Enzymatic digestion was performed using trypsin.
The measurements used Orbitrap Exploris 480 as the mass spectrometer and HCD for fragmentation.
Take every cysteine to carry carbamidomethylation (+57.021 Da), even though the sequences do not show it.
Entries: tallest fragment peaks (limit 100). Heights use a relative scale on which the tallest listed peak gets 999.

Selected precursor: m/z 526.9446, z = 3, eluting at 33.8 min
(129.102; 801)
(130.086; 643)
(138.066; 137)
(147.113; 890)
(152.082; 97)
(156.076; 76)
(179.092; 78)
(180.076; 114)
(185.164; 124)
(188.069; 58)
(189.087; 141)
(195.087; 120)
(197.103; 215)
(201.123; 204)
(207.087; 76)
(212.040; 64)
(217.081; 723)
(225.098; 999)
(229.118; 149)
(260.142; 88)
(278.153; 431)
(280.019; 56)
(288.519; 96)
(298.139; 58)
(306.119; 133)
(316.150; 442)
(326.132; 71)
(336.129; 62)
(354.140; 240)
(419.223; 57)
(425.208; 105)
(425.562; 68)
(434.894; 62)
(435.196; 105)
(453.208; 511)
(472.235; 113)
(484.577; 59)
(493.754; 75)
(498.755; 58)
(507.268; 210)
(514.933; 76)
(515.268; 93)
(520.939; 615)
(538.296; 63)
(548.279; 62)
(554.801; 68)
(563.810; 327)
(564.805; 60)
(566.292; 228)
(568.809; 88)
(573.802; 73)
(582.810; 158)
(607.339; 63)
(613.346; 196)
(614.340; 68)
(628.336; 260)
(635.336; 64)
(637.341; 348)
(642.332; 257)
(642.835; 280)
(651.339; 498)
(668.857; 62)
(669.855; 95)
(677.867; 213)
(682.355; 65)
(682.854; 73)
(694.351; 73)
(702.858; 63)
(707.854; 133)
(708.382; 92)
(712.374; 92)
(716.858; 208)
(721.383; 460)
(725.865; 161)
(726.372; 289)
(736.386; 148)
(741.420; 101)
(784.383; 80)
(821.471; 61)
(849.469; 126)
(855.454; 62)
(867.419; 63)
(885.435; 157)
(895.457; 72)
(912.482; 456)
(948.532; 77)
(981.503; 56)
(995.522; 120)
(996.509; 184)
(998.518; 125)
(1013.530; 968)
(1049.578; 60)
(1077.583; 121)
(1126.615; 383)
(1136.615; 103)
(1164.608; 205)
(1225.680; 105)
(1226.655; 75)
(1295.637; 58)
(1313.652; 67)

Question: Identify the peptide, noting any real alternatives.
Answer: HSEVITGNLRGHMK
Confidence in the match: 99%

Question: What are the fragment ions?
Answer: y1 = 147.113; y2 = 278.153; y4 = 472.235; y5 = 628.336; y6 = 741.420; y7 = 855.454; y8 = 912.482; y9 = 1013.530; y9++ = 507.268; y10 = 1126.615; y10++ = 563.810; y11 = 1225.680; y11++ = 613.346; y12++ = 677.867; y13++ = 721.383; b2 = 225.098; b3 = 354.140; b4 = 453.208; b5 = 566.292; b11 = 1164.608; b11++ = 582.810; b12++ = 651.339; b13++ = 716.858; y1-H2O = 129.102; y1-NH3 = 130.086; y2-H2O = 260.142; y8-NH3 = 895.457; y9-H2O = 995.522; y9-NH3 = 996.509; y9-NH3++ = 498.755; y10-H2O++ = 554.801; y12-H2O++ = 668.857; y13-H2O++ = 712.374; b2-H2O = 207.087; b3-H2O = 336.129; b4-H2O = 435.196; b5-H2O = 548.279; b11-H2O++ = 573.802; b12-H2O++ = 642.332; b13-H2O++ = 707.854; a2 = 197.103; a5 = 538.296; a11 = 1136.615; p-H2O+++ = 520.939; internal-SE-CO = 189.087; internal-GH = 195.087; internal-EV-CO = 201.123; internal-SE = 217.081; internal-EV = 229.118; internal-SEV-H2O = 298.139; internal-SEV = 316.150; b12-H2O++ 13C = 642.835

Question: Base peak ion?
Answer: What appears at m/z 225.098 is b2, namely the first 2 residues (HS), charge 1+.

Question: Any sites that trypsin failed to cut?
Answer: After R10; 1 in total.

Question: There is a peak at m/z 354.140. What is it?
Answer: The annotation at m/z 354.140 is b3, which stands for the first 3 residues (HSE), charge 1+.

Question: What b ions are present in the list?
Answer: b2, b3, b4, b5, b11, b12 and b13.